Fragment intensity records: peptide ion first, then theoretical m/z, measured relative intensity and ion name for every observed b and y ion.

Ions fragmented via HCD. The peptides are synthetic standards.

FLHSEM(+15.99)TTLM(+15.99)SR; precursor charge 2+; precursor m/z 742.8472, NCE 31
175.119  20 [y1];
261.160  30 [b2];
262.151  50 [y2];
398.219  470 [b3];
409.186  20 [y3];
485.251  70 [b4];
522.270  20 [y4];
612.771  999 [y10(2+)];
614.293  70 [b5];
623.318  70 [y5];
669.313  80 [y11(2+)];
724.366  100 [y6];
761.329  20 [b6];
871.401  90 [y7];
1000.444  120 [y8];
1087.476  330 [y9];
1224.535  70 [y10]

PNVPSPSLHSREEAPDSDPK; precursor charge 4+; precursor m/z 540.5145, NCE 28
147.113  60 [y1];
212.103  480 [b2];
244.166  999 [y2];
311.171  240 [b3];
446.225  40 [y4];
495.256  20 [b5];
555.601  70 [y15(3+)];
571.945  30 [b16(3+)];
584.611  20 [y16(3+)];
615.784  30 [y11(2+)];
616.962  190 [y17(3+)];
639.298  430 [b18(3+)];
649.985  50 [y18(3+)];
684.313  60 [y12(2+)];
715.855  30 [b13(2+)];
751.373  100 [b14(2+)];
784.371  20 [y14(2+)];
832.897  100 [y15(2+)];
876.413  30 [y16(2+)];
924.940  50 [y17(2+)]

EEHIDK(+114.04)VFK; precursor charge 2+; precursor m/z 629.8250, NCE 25
147.113  110 [y1];
259.092  30 [b2];
294.181  170 [y2];
393.250  40 [y3];
396.151  240 [b3];
500.782  999 [y7(2+)];
509.235  90 [b4];
565.304  150 [y8(2+)];
624.262  70 [b5];
635.388  130 [y4];
750.414  410 [y5];
863.499  340 [y6];
866.400  30 [b6];
965.469  140 [b7];
1000.557  110 [y7];
1112.537  130 [b8]

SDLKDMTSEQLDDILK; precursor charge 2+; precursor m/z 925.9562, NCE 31
147.113  390 [y1];
203.066  150 [b2];
260.197  549 [y2];
316.150  170 [b3];
373.281  280 [y3];
444.245  90 [b4];
488.308  360 [y4];
559.272  679 [b5];
568.250  90 [b10(2+)];
603.335  250 [y5];
624.792  40 [b11(2+)];
682.306  30 [b12(2+)];
690.313  350 [b6];
716.419  240 [y6];
739.819  120 [b13(2+)];
768.385  729 [y13(2+)];
791.360  180 [b7];
796.361  30 [b14(2+)];
824.927  799 [y14(2+)];
844.477  210 [y7];
878.392  60 [b8];
882.440  40 [y15(2+)];
973.520  190 [y8];
1007.435  80 [b9];
1060.552  609 [y9];
1135.494  110 [b10];
1161.600  719 [y10];
1248.578  80 [b11];
1292.640  500 [y11];
1363.605  70 [b12];
1407.667  999 [y12];
1478.631  220 [b13];
1535.762  110 [y13];
1591.716  70 [b14];
1704.800  30 [b15]

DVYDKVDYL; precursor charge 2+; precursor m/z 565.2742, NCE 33
132.102  599 [y1];
215.103  689 [b2];
295.165  250 [y2];
378.166  130 [b3];
458.227  230 [y7(2+)];
493.193  70 [b4];
621.288  999 [b5];
637.356  210 [y5];
720.356  130 [b6];
752.383  430 [y6];
835.383  450 [b7];
915.446  889 [y7];
998.447  60 [b8]

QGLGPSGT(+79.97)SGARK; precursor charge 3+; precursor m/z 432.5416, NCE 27
147.113  120 [y1];
186.087  100 [b2];
259.656  260 [y5(2+)];
299.171  90 [b3];
431.272  270 [y4];
470.716  819 [y9(2+)];
499.227  999 [y10(2+)];
518.305  290 [y5];
555.769  120 [y11(2+)];
584.280  120 [y12(2+)];
843.372  60 [y8]

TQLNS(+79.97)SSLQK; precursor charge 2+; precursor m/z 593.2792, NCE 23
147.113  100 [y1];
230.114  889 [b2];
275.171  40 [y2];
343.198  230 [b3];
388.255  50 [y3];
457.241  40 [b4];
542.755  80 [y9(2+)];
729.318  170 [y6];
843.361  390 [y7];
956.445  999 [y8];
1039.446  40 [b9]

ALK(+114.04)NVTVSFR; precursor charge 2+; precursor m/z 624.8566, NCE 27
175.119  60 [y1];
185.128  70 [b2];
322.187  70 [y2];
409.219  400 [y3];
427.266  519 [b3];
508.288  170 [y4];
532.796  949 [y8(2+)];
541.309  70 [b4];
589.338  210 [y9(2+)];
609.336  689 [y5];
640.378  160 [b5];
708.404  330 [y6];
741.425  40 [b6];
822.447  999 [y7];
840.494  100 [b7];
927.526  20 [b8];
1064.585  270 [y8]